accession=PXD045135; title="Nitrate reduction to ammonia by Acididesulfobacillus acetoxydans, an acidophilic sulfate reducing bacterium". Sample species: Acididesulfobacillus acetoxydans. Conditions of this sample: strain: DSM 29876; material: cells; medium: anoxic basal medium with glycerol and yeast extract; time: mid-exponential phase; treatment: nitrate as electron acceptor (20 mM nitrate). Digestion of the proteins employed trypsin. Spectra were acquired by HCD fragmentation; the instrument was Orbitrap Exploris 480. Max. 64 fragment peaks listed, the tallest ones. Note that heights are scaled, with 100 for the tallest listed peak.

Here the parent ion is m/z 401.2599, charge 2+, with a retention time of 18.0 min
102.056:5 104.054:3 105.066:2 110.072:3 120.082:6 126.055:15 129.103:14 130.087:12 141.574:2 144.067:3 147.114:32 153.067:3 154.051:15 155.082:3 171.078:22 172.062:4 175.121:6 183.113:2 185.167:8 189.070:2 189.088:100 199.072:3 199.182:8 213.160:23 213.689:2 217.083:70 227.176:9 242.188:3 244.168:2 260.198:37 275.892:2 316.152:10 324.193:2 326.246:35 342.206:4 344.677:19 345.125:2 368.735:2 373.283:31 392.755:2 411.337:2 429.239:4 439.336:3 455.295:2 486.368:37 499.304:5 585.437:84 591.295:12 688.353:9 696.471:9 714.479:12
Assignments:
147.114: y1 +K
260.198: y2 +I
373.283: y3 +L
486.368: y4 +I
585.437: y5 +V
714.479: y6 +E
217.083: b2 +SE
316.152: b3 +V
429.239: b4 +I
129.103: y1-18
130.087: y1-17
242.188: y2-18
696.471: y6-18
199.072: b2-18
189.088: a2
185.167: internal-VI-28
199.182: internal-IL-28
213.160: internal-VI
227.176: internal-IL
324.193: internal-EVI-18
326.246: internal-VIL
342.206: internal-EVI
102.056: E immonium
Candidates:
- SEVILIK (high)
PTMs: none
Precursor mass error: +5.6 ppm
Cleavages seen: 6 of 6
Order taken from the database: none